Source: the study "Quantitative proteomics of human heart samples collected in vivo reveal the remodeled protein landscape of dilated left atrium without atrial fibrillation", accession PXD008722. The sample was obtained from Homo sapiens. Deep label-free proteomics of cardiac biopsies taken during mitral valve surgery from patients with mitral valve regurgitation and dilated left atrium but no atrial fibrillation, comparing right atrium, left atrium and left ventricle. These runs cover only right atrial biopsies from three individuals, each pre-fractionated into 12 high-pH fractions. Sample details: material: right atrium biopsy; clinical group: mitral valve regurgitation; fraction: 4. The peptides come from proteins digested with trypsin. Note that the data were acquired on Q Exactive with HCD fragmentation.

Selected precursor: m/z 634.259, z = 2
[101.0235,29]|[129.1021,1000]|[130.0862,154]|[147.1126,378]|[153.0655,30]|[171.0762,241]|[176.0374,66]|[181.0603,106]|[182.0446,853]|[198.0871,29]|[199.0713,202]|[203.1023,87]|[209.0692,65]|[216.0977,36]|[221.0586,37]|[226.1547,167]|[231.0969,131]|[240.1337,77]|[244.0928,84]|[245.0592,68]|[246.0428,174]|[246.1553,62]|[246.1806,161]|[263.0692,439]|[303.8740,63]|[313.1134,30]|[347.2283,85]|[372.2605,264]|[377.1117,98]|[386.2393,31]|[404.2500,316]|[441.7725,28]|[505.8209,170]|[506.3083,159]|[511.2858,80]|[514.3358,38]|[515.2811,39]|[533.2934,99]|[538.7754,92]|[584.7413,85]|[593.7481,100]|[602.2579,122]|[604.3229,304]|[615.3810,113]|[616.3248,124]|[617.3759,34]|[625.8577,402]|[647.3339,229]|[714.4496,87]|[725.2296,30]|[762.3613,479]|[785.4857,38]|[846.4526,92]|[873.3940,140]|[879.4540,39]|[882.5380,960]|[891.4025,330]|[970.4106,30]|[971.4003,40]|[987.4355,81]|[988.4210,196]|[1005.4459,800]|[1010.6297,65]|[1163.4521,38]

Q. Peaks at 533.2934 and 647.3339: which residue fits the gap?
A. Gap of 114.0405 observed, consistent with residue mass 114.0429 for asparagine (N).

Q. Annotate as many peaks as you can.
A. 129.1021 y(1)-H2O; 130.0862 y(1)-NH3; 147.1126 y(1); 199.0713 b(2)-CH4SO; 245.0592 b(2)-H2O; 246.1806 y(2); 263.0692 b(2); 313.1134 b(3)-CH4SO; 347.2283 y(3); 377.1117 b(3); 386.2393 y(4)-H2O; 404.2500 y(4); 515.2811 y(5)-H2O; 533.2934 y(5); 602.2579 precursor-CH4SO++; 647.3339 y(6); 762.3613 y(7); 873.3940 y(8)-H2O; 891.4025 y(8); 987.4355 y(9)-H2O; 988.4210 y(9)-NH3; 1005.4459 y(9)

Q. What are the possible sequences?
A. DM[+15.9949]NEDNEGTVK - 0.99

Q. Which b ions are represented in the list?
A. b2 and b3.

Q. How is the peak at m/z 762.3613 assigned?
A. Peak m/z 762.3613 -> y(7): the last 7 residues (DNEGTVK), charge 1+.